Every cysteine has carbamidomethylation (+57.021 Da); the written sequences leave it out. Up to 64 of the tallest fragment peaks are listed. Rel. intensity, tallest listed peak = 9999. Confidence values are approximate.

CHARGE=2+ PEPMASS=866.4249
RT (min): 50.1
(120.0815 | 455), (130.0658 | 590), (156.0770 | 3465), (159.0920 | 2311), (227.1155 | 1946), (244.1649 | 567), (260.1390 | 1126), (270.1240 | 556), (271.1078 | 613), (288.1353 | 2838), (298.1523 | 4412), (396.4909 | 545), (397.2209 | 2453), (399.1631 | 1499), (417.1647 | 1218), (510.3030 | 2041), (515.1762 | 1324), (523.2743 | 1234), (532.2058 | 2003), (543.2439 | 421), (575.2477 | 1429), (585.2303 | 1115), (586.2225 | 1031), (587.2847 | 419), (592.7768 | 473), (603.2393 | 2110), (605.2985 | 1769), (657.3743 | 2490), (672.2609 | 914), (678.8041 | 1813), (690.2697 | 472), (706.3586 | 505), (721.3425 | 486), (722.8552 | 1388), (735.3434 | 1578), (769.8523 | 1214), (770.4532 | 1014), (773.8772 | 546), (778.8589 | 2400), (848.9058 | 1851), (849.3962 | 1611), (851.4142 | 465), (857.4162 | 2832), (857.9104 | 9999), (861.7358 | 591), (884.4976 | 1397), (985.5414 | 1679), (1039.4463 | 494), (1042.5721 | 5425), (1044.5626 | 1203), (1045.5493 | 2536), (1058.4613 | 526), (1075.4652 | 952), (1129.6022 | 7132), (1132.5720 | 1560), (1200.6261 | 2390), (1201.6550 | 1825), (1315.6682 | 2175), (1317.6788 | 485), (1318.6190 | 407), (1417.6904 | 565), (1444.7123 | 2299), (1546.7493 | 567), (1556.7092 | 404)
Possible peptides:
* WTEDASGTNLFLVAAH, probability 0.99
PTMs: none | Intensity explained: 70% | Cleavages seen: 14 of 15 | From protein: Stromelysin-2 (MMP10, P09238) | Protein's organism: Homo sapiens | Measured neutral mass: 1730.835 Da | Order taken from the database: W1-T2
Assigned peaks:
857.9104,precursor-NH3^2
1129.6022,y_11
1042.5721,y_10
298.1523,y_3
156.0770,y_1
288.1353,b_2
857.4162,precursor-H2O^2
657.3743,y_6
397.2209,y_4
1200.6261,y_12
159.0920,W immonium
1444.7123,y_14
1315.6682,y_13
603.2393,b_5
510.3030,y_5
532.2058,b_4
227.1155,y_2
985.5414,y_9
399.1631,b_3-H2O
575.2477,a_5
884.4976,y_8
722.8552,y_14^2
417.1647,internal-TEDA
260.1390,a_2
585.2303,b_5-H2O
770.4532,y_7
1075.4652,b_10
672.2609,b_6-H2O
270.1240,b_2-H2O
1058.4613,b_10-NH3
690.2697,b_6
120.0815,F immonium
1318.6190,b_12-NH3

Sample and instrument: The sample analysed here came from Homo sapiens. Spectra were acquired by HCD fragmentation.